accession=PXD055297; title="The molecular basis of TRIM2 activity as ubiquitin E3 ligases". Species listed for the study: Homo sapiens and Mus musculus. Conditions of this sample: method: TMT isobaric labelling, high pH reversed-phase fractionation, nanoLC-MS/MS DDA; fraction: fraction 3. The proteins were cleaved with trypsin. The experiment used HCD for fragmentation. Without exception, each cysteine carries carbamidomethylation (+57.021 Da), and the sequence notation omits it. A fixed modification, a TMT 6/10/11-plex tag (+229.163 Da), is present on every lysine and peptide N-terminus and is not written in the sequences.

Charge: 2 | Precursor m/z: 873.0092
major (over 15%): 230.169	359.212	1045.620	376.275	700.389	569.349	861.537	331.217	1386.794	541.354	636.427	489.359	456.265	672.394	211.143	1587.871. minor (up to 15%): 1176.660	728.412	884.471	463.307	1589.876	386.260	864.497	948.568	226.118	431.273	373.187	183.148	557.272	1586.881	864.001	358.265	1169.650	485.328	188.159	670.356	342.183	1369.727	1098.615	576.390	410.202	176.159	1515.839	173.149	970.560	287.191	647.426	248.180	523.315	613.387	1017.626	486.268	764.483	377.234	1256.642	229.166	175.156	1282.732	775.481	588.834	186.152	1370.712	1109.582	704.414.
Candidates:
* EPLMPSPQFIK 99%
Modifications: only the fixed ones
Calculated monoisotopic mass: 1743.9999 Da
Error: +2.3 ppm
Bonds covered: 10 of 10
Matched peaks:
376.275,y1 +K
489.359,y2 +I
636.427,y3 +F
764.483,y4 +Q
861.537,y5 +P
431.273,y5^2+
948.568,y6 +S
1045.620,y7 +P
523.315,y7^2+
1176.660,y8 +M
588.834,y8^2+
1386.794,y10 +PL
359.212,b1 +E
456.265,b2 +P
569.349,b3 +L
700.389,b4 +M
884.471,b6 +PS
1109.582,b8 +PQ
1256.642,b9 +F
1369.727,b10 +I
358.265,y1-H2O
331.217,a1
541.354,a3
672.394,a4
864.001,prec-H2O^2+
864.497,prec-NH3^2+
183.148,PL-CO internal
211.143,PL internal
226.118,PQ internal
342.183,PLM internal
373.187,PQF internal
410.202,PSPQ internal
486.268,PQFI internal
557.272,PSPQF internal
670.356,PSPQFI internal
230.169,intact tag